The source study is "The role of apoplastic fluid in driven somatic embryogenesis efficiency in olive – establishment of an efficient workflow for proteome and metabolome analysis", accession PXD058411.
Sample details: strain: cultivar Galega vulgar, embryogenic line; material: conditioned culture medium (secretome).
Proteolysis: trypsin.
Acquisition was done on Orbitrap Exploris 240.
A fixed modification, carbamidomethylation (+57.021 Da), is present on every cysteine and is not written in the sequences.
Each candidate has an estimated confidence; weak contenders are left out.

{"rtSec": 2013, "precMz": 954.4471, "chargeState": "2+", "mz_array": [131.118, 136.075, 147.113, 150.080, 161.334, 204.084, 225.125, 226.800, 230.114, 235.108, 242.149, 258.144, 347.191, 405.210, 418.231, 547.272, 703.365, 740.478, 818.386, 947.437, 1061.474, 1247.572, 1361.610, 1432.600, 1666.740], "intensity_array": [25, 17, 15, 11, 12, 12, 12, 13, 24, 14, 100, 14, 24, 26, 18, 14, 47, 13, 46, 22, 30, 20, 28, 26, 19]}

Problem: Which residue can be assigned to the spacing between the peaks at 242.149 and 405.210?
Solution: That is a gap of 163.061, so it matches tyrosine (Y) (residue mass 163.063).

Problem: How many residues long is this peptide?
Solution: Length: 17 residues.

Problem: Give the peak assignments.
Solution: 147.11 [y1]; 347.19 [y3]; 418.23 [y4]; 547.27 [y5]; 703.37 [y7]; 818.39 [y8]; 947.44 [y9]; 1061.47 [y10]; 1247.57 [y11]; 1666.74 [y15]; 242.15 [b2]; 405.21 [b3]; 1361.61 [b12]; 258.14 [y2-H2O]; 225.13 [b2-NH3]; 235.11 [int. YA]; 136.08 [Imm-Y]

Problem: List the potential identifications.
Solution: IQYAANWNEN(deam)GVEAAEK
Posterior probability: 99%

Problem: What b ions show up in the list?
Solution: b2, b3 and b12.